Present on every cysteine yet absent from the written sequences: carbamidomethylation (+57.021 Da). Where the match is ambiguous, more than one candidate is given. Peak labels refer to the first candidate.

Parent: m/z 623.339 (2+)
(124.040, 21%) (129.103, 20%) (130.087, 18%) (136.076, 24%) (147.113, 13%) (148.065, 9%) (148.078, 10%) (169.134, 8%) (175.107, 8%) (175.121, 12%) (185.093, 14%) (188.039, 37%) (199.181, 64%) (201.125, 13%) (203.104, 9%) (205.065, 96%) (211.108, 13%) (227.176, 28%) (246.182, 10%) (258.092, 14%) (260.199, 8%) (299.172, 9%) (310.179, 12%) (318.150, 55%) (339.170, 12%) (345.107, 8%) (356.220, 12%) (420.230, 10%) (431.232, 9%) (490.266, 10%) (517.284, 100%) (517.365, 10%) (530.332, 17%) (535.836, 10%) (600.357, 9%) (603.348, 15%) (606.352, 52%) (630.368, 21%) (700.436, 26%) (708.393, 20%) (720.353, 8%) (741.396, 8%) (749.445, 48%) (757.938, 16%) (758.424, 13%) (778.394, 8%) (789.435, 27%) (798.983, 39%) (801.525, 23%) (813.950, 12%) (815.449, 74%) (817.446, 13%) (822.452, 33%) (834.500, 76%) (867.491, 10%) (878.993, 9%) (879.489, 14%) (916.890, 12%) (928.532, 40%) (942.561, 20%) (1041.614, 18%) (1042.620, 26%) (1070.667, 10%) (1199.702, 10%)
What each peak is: 129.103 (y1-H2O), 130.087 (y1-NH3), 147.113 (y1), 205.065 (b2), 260.199 (y2), 299.172 (internal-LGQ), 318.150 (b3), 420.230 (y3), 431.232 (b4), 517.284 (y4), 630.368 (y5), 741.396 (y6-NH3), 758.424 (y6), 815.449 (y7), 928.532 (y8), 1041.614 (y9)
Candidate: GM(+15.99)LLGQLPCLK 0.99
PTMs: oxidation on M2
Formula: C54H96N14O15S2
Calculated mass: 1244.6621 Da
Matched intensity: 36%
Bond coverage: 9 of 10
Precursor neutral mass: 1244.663 Da
Order not shown by the fragments: G1-M2

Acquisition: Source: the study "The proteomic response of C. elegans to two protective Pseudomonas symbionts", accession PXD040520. Taxonomy: Caenorhabditis elegans. Sample conditions: material: whole body; genotype: wild type; treatment: Pseudomonas lurida MYb11; time: 12 h post L4 (young adult); medium: peptone-free medium plates. Proteolytic enzyme: trypsin. Fragmentation by HCD; spectra measured on Orbitrap Fusion Lumos.